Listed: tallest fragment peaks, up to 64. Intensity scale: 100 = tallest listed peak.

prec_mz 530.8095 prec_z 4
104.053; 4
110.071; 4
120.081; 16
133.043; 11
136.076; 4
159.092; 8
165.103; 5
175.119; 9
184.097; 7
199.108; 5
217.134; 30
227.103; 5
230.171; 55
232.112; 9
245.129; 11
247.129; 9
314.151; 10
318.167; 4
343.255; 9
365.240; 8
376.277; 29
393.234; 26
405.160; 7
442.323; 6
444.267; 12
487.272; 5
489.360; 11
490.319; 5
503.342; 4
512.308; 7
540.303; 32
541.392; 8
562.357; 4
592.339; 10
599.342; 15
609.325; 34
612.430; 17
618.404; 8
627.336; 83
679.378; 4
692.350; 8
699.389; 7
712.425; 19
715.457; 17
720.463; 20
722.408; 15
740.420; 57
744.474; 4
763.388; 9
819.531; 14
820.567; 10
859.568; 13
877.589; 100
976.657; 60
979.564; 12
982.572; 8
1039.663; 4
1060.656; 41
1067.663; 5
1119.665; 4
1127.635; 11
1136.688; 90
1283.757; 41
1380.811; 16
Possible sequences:
1. [TMT6plex]-YFSLPFC[Carbamidomethyl]VGSK[TMT6plex]K[TMT6plex], 99%
Modified residues: a TMT 6/10/11-plex tag on the N-terminus, carbamidomethylation on C7, a TMT 6/10/11-plex tag on K11 and a TMT 6/10/11-plex tag on K12; Calculated mass: 2119.2109 Da; Backbone bonds with an ion: 10 of 11; Taxon: Homo sapiens
Peak identities:
m/z 120.081: F immonium
m/z 133.043: C(cam) immonium
m/z 136.076: Y immonium
m/z 217.134: internal PF-CO
m/z 230.171: cleaved tag
m/z 245.129: internal PF
m/z 365.240: a1
m/z 376.277: y1
m/z 393.234: b1
m/z 405.160: internal PFC[Carbamidomethyl]
m/z 512.308: a2
m/z 540.303: b2
m/z 599.342: a3
m/z 609.325: b3-H2O
m/z 627.336: b3
m/z 712.425: a4
m/z 722.408: b4-H2O
m/z 740.420: b4
m/z 820.567: y3
m/z 877.589: y4
m/z 976.657: y5
m/z 1119.665: y6-NH3
m/z 1136.688: y6
m/z 1283.757: y7
m/z 1380.811: y8

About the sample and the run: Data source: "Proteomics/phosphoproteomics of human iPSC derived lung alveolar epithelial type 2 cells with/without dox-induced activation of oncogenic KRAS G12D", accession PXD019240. Sample origin: Homo sapiens. Experimental condition: strain: iPSC line with NKX2-1 GFP and SFTPC tdTomato reporters; material: iPSC-derived alveolar epithelial type 2 cells; genotype: doxycycline-inducible KRAS G12D in AAVS1; extract: whole proteome; tmt mix: doxycycline vs vehicle. The protease used was trypsin. Which instrument? Q Exactive HF-X. These are deconvoluted peaks, so an ion of higher charge, the precursor included, can appear at its 1+ m/z.